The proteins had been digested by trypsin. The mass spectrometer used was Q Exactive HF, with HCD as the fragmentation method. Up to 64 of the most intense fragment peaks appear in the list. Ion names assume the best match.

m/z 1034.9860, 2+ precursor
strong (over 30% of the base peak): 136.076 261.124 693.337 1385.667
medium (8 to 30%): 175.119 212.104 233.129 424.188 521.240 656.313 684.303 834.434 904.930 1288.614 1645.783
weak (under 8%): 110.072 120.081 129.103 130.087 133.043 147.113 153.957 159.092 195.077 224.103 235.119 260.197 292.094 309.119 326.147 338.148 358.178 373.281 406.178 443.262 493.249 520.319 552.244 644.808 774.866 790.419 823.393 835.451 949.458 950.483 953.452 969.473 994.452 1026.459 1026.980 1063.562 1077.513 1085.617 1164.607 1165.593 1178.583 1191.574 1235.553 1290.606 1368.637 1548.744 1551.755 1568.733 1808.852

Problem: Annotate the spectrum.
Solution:
175.119  y1 +R
834.434  y6
949.458  y7 +D
1077.513  y8 +Q
1191.574  y9 +N
1288.614  y10 +P
644.808  y10²⁺
1385.667  y11 +P
693.337  y11²⁺
1548.744  y12 +Y
774.866  y12²⁺
1645.783  y13 +P
823.393  y13²⁺
1808.852  y14 +Y
904.930  y14²⁺
953.452  y15²⁺ +P
261.124  b2 +YP
424.188  b3 +Y
521.240  b4 +P
684.303  b5 +Y
1235.553  b10
1368.637  y11-NH3
406.178  b3-H2O
233.129  a2
493.249  a4
656.313  a5
212.104  int PN
358.178  int PYP
552.244  int PPNQD
133.043  C(cam) immonium
136.076  Y immonium
159.092  W immonium

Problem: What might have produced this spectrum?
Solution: YPYPYPPNQDC[Carbamidomethyl]SWIIR, probability 99%

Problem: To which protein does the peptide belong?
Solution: Cubilin (cubn, A0A8M9PME6), residues 1653 to 1668.

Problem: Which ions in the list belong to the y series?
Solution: y1, y6, y7, y8, y9, y10, y11, y12, y13, y14 and y15.